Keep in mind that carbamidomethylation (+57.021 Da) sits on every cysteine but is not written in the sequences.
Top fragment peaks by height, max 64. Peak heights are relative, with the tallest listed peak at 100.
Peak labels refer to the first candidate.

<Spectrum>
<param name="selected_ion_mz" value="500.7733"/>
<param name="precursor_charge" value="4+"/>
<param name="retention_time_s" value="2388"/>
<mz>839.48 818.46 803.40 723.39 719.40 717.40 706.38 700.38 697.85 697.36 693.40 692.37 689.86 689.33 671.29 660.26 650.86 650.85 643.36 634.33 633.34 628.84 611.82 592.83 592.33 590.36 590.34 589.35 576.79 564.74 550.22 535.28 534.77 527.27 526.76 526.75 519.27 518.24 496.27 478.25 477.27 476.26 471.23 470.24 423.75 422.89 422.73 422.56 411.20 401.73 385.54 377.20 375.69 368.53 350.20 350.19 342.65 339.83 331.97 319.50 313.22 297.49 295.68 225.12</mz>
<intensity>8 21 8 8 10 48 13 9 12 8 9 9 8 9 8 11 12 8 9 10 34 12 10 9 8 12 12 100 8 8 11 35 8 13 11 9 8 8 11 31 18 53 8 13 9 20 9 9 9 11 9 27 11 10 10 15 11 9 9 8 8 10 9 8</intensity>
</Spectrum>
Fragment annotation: 377.20 is y3 +MAR, 476.26 is y4 +V, 589.35 is y5 +L, 717.40 is y6 +Q, 818.46 is y7 +T, 471.23 is b4, 478.25 is b8^2, 535.28 is b9^2 +N, 706.38 is b12^2 +ITQ, 700.38 is y6-NH3, 692.37 is y12-H2O^2, 526.76 is b9-NH3^2, 633.34 is b11-H2O^2, 697.36 is b12-H2O^2, 697.85 is b12-NH3^2, 496.27 is p-H2O^4, 527.27 is b9-NH3^2 13C
Putative IDs:
  REQGKVEQNITQLVMAR 99%
Mods: none; Calculated mass: 1999.0633 Da; Precursor mass error: +0.4 ppm; Share of listed intensity explained: 49%; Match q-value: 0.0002; From protein: Crotonobetainyl-CoA reductase (NEF87_001191, A0ABY6HN16); Protein positions: 450-466; Precursor neutral mass: 1999.064 Da; Order not fixed by the main ion series: R1-G4, K5-Q8, M15-R17

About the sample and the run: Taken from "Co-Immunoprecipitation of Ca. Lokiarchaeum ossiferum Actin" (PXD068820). The sample was obtained from Candidatus Lokiarchaeum ossiferum. Recorded for this sample: material: formaldehyde-crosslinked cell lysate; treatment: anti-Lokiactin antibody pull-down; extract: immunoprecipitation, on-bead digest. Digestion of the proteins employed trypsin. Instrument of acquisition: timsTOF HT.